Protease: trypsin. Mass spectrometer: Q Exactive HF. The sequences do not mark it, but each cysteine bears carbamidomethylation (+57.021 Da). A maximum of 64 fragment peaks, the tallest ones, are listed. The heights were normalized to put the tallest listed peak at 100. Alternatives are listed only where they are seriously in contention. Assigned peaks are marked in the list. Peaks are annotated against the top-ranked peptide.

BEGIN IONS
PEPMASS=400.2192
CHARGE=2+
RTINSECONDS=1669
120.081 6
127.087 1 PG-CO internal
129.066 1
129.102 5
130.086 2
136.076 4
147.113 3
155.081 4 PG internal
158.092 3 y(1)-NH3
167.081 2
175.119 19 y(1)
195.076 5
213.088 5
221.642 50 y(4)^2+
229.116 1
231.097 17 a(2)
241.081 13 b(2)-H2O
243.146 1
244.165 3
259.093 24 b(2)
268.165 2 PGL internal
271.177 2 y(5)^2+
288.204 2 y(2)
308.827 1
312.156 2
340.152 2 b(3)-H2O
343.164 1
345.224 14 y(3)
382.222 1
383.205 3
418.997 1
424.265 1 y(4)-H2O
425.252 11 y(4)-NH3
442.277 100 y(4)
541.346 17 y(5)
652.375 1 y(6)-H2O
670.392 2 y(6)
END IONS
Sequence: EEVPGLR (prob. 98%)
Modifications: none; Formula: C34H58N10O12; Theoretical neutral mass: 798.4236 Da; Mass error: +0.3 ppm; Explained intensity: 86%; Bonds covered: 6 of 6; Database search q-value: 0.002; Residues the ladder does not order: none